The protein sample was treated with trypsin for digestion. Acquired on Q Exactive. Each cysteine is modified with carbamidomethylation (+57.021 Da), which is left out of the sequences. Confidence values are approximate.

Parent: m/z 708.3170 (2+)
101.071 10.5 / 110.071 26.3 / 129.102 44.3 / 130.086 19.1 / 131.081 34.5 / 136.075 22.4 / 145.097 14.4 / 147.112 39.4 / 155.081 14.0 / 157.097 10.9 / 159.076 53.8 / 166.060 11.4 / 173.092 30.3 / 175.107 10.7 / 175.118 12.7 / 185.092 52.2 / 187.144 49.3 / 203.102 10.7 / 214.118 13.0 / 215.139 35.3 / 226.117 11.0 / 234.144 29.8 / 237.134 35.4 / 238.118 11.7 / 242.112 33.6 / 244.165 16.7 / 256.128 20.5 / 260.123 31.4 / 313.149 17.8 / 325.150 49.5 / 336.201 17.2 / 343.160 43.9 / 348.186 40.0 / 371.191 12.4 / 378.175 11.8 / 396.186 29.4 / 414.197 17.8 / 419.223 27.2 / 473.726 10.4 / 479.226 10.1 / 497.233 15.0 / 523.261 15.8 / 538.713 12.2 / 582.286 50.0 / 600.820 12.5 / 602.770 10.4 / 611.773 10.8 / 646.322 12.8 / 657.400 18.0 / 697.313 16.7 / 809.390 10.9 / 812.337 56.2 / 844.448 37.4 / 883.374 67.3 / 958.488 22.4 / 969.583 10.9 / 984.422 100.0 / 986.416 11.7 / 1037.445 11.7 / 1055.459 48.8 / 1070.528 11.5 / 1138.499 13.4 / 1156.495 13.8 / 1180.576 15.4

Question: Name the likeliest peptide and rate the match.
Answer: {"SATTATADDYANSK": "near certain"}

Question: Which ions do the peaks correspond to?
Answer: 129.102: y1-H2O, 130.086: y1-NH3, 131.081: a2, 136.075: imm. Y, 145.097: int(AT-CO), 147.112: y1, 155.081: int(AT-H2O), 159.076: b2, 173.092: int(AT), 175.107: int(TT-CO), 185.092: int(TT-H2O), 203.102: int(TT), 234.144: y2, 242.112: b3-H2O, 260.123: b3, 343.160: b4-H2O, 348.186: y3, 414.197: b5-H2O, 419.223: y4, 582.286: y5, 697.313: y6, 812.337: y7, 883.374: y8, 984.422: y9, 1037.445: y10-H2O, 1055.459: y10, 1138.499: y11-H2O

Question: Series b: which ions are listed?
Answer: b2 and b3.

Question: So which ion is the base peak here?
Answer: mz=984.422; ion=y9; description=the last 9 residues (TADDYANSK), charge 1+